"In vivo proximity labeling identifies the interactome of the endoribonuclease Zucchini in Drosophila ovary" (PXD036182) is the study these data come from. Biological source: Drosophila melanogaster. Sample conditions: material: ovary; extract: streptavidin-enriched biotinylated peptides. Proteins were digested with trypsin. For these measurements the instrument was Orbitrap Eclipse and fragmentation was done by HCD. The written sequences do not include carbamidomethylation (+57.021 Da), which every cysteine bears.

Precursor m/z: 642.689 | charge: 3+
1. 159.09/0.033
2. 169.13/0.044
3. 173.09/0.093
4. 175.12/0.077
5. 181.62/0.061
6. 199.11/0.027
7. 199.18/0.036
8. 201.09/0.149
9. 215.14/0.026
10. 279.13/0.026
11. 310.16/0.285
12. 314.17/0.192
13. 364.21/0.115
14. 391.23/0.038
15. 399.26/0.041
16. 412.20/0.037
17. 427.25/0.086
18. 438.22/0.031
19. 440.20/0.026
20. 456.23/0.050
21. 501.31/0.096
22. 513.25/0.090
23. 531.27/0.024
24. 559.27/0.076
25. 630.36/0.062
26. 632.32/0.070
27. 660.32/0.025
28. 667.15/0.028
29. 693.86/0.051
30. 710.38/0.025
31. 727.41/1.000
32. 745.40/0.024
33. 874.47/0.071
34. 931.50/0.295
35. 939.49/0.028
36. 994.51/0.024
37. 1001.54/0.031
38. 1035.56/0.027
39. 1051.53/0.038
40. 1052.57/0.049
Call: AELLITK[+226.0776]GFPENIVR 90%
Mods: biotinylation on K7; Calculated mass: 1925.0445 Da; Protein: LD45860p (REG, Q9V3P3); Precursor neutral mass: 1925.045 Da; Order taken from the database: A1-E2, T6-K7, N12-V14
Peaks accounted for:
175.12 → y1
501.31 → y4
630.36 → y5
727.41 → y6
364.21 → y6++
874.47 → y7
931.50 → y8
693.86 → y10++
201.09 → b2
314.17 → b3
427.25 → b4
1052.57 → b8
710.38 → y6-NH3
173.09 → a2
399.26 → a4
215.14 → internal IT
412.20 → internal K[+226.0776]G
438.22 → internal TK[+226.0776]-H2O
456.23 → internal TK[+226.0776]
513.25 → internal TK[+226.0776]G
559.27 → internal K[+226.0776]GF
660.32 → internal TK[+226.0776]GF